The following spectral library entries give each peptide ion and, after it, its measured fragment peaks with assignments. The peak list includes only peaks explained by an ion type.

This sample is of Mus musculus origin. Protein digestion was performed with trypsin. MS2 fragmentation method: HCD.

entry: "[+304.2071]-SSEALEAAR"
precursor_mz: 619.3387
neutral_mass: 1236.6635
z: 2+
masses: [158.092, 175.119, 229.130, 246.156, 300.167, 305.215, 314.171, 317.194, 392.247, 446.237, 479.278, 559.320, 608.321, 610.335, 630.357, 679.359, 759.402, 792.443, 846.433, 893.492, 921.486, 992.523, 1063.563]
heights: [25, 100, 20, 11, 17, 24, 8, 67, 19, 12, 12, 8, 37, 23, 55, 80, 12, 54, 23, 9, 66, 34, 18]
label: ["y1-NH3", "y1", "y2-NH3", "y2", "y3-NH3", "intact tag", "int. EAL", "y3", "b1", "y4", "b2", "y5", "b3", "parent-H2O^2+", "y6", "b4", "y7", "b5", "y8", "a6", "b6", "b7", "b8"]
Probability correct: 99%